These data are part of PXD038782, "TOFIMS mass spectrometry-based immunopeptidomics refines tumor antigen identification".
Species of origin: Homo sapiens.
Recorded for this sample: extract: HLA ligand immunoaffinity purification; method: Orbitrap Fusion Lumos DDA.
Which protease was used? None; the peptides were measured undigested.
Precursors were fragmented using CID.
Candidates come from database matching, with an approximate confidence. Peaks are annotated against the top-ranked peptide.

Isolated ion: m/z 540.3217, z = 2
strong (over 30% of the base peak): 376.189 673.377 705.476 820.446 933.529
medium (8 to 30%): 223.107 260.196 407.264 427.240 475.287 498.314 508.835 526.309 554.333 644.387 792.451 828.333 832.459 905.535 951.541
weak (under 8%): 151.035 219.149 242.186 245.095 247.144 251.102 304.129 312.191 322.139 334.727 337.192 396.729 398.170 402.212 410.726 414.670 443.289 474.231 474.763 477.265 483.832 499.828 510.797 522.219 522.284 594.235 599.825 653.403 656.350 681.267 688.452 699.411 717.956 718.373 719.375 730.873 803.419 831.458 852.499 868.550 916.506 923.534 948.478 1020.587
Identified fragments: [(260.196, "y2"), (407.264, "y3"), (554.333, "y4"), (653.403, "y5"), (852.499, "y7"), (923.534, "y8"), (427.240, "b4"), (526.309, "b5"), (673.377, "b6"), (337.192, "b6^2+"), (820.446, "b7"), (410.726, "b7^2+"), (933.529, "b8"), (242.186, "y2-H2O"), (656.350, "b6-NH3"), (803.419, "b7-NH3"), (402.212, "b7-NH3^2+"), (916.506, "b8-NH3"), (498.314, "a5"), (792.451, "a7"), (905.535, "a8"), (219.149, "int(VF-CO)"), (247.144, "int(VF)")]
ID: RAAQVFFLK
Confidence: 0.99
Next best: -
Formula: C52H82N14O11; Precursor mass error: +0.1 ppm; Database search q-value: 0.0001; Source protein: Dual specificity protein phosphatase 1 (DUSP1, P28562); Protein positions: 114-122; Protein's organism: Homo sapiens